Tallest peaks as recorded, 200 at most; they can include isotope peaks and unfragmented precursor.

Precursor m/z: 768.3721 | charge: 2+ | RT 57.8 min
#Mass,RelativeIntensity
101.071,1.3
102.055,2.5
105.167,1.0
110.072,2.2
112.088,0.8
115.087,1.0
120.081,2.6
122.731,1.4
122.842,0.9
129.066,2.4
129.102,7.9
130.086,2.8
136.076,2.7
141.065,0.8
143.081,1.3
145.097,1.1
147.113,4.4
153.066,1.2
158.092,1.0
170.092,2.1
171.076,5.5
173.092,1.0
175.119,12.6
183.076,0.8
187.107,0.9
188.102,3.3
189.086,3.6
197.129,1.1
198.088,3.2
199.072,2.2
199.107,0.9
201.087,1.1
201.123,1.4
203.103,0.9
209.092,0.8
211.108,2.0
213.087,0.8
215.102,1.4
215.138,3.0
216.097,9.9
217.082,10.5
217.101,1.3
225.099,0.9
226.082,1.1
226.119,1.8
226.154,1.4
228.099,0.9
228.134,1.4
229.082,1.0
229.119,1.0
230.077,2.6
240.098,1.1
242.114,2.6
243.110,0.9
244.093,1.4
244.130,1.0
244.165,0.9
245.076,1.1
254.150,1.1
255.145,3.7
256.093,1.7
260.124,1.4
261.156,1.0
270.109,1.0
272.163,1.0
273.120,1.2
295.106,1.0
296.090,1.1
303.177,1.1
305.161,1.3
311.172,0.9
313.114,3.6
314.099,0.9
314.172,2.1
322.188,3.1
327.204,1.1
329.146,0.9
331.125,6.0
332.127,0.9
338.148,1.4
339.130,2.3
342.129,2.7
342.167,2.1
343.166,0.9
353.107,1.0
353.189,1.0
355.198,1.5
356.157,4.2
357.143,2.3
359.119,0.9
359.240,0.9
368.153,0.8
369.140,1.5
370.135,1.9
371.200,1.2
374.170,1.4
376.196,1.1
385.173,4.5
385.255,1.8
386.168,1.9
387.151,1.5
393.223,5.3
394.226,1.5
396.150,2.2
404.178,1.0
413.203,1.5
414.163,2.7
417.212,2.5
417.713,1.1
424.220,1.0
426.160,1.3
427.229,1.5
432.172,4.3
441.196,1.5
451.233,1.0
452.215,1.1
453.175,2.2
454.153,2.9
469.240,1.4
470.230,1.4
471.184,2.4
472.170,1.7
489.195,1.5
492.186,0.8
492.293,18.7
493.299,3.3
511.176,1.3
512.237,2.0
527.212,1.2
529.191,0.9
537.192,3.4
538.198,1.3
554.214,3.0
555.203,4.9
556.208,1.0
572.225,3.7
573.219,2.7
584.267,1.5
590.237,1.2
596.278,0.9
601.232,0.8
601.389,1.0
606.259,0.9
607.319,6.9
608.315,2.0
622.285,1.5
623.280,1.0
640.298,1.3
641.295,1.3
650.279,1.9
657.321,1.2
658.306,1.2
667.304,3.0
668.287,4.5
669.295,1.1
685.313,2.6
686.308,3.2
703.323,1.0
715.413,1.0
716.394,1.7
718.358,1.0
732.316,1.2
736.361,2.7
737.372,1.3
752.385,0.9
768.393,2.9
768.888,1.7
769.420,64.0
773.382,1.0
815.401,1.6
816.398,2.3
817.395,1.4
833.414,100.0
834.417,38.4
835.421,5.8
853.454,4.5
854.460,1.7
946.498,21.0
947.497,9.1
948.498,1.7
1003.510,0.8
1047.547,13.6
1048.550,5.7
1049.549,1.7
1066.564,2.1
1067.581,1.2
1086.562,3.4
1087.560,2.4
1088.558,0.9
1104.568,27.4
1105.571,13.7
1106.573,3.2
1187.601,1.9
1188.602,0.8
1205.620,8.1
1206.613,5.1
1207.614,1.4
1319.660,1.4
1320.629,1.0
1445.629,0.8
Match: TDNTGTLPEDVAFR
Confidence: 0.99
Mods: none
Formula: C65H102N18O25
Explained intensity: 60%
Backbone bonds with an ion: 12 of 13
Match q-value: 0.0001
Protein match: Acyl-coenzyme A diphosphatase NUDT19 (NUDT19, A8MXV4)
Residues: 112-125
Measured neutral mass: 1534.730 Da
Explained peaks: 833.414 y7, 834.417 y7 isotope, 1104.568 y10, 946.498 y8, 492.293 y4, 1105.571 y10 isotope, 1047.547 y9, 175.119 y1, 217.082 b2, 216.097 int(NT), 947.497 y8 isotope, 1205.620 y11, 607.319 y5, 331.125 b3, 835.421 y7 2nd isotope, 1048.550 y9 isotope, 393.223 y3, 432.172 b4, 572.225 b6-H2O, 189.086 a2, 313.114 b3-H2O, 1086.562 y10-H2O, 493.299 y4 isotope, 188.102 int(NT-CO), 198.088 int(NT-H2O), 1106.573 y10 2nd isotope, 322.188 y2, 215.138 int(TL), 573.219 b6-NH3, 342.129 int(PED), 414.163 b4-H2O, 736.361 y6, 120.081 imm F, 242.114 int(TGT-H2O), 230.077 int(DN), 685.313 b7-H2O, 417.212 y7^2+, 102.055 imm E, 1087.560 y10-H2O isotope, 471.184 b5-H2O, 199.072 b2-H2O, 512.237 int(PEDVA), 1187.601 y11-H2O, 472.170 b5-NH3, 1049.549 y9 2nd isotope, 948.498 y8 2nd isotope, 815.401 y7-H2O, 489.195 b5, 394.226 y3 isotope, 441.196 int(PEDV), 215.102 int(DV), 260.124 int(TGT), 1319.660 y12, 217.101 int(NT) isotope, 305.161 y2-NH3, 590.237 b6, 273.120 int(NTG), 417.713 y7^2+ isotope, 245.076 int(ED), 376.196 y3-NH3, 197.129 int(TL-H2O), 158.092 y1-NH3, 718.358 y6-H2O, 404.178 a4, 703.323 b7, 1088.558 y10-H2O 2nd isotope, 187.107 int(DV-CO), 332.127 b3 isotope, 314.099 b3-NH3, 112.088 imm R-NH3, 1188.602 y11-H2O isotope

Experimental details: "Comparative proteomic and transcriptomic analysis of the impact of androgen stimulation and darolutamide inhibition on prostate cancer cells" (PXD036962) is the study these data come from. Species of origin: Homo sapiens. Conditions of this sample: strain: VCaP; material: prostate cancer cell line. The protein sample was treated with trypsin for digestion. Precursors were fragmented using HCD; instrument: Q Exactive Plus.